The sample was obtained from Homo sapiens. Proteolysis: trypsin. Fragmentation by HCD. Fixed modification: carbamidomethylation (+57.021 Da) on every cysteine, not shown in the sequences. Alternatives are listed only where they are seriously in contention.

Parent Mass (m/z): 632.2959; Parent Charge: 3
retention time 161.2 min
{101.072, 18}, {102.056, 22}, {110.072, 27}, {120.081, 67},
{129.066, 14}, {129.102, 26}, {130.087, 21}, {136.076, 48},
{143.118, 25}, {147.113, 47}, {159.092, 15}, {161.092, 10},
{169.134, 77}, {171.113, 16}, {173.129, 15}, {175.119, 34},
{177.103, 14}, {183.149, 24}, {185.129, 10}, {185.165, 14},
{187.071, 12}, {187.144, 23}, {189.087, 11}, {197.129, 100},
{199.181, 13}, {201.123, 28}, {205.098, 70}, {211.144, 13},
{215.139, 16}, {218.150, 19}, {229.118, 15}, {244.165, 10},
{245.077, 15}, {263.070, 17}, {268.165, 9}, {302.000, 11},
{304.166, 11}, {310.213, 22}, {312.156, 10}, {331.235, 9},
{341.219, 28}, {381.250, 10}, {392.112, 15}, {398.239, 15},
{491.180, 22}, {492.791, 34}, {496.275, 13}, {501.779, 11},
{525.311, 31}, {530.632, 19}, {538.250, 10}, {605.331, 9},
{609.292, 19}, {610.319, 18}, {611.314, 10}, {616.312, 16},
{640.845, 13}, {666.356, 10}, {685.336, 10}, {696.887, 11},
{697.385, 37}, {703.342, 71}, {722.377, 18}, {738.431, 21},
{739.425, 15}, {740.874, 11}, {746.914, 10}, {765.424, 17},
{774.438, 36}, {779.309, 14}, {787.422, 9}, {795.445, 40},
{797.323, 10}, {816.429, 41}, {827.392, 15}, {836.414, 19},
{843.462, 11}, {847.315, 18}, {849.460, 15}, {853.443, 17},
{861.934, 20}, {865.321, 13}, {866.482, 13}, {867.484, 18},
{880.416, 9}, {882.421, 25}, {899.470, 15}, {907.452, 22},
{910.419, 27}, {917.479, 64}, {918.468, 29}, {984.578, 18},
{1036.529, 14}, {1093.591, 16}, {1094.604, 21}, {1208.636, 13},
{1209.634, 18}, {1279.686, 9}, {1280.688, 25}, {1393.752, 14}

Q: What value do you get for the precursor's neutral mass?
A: By the relation M = (m/z − 1.00728) × 3, M is 1893.866 Da.

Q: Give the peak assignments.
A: 102.056 = immonium E; 129.102 = y1-H2O; 130.087 = y1-NH3; 147.113 = y1; 159.092 = immonium W; 171.113 = y3^2; 244.165 = y2; 263.070 = b2; 341.219 = y3; 392.112 = b3; 398.239 = y4; 491.180 = b4; 616.312 = y5; 685.336 = y6-H2O; 703.342 = y6; 816.429 = y7; 847.315 = b8-H2O; 865.321 = b8; 899.470 = y8-H2O; 917.479 = y8

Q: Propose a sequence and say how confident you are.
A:
1. M(ox)DEVTADSITLSW(diox)GPPK (fairly confident)

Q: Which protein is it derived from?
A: Titin (TTN, Q8WZ42), residues 23177 to 23193.

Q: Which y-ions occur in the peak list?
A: y1, y2, y3, y4, y5, y6, y7 and y8.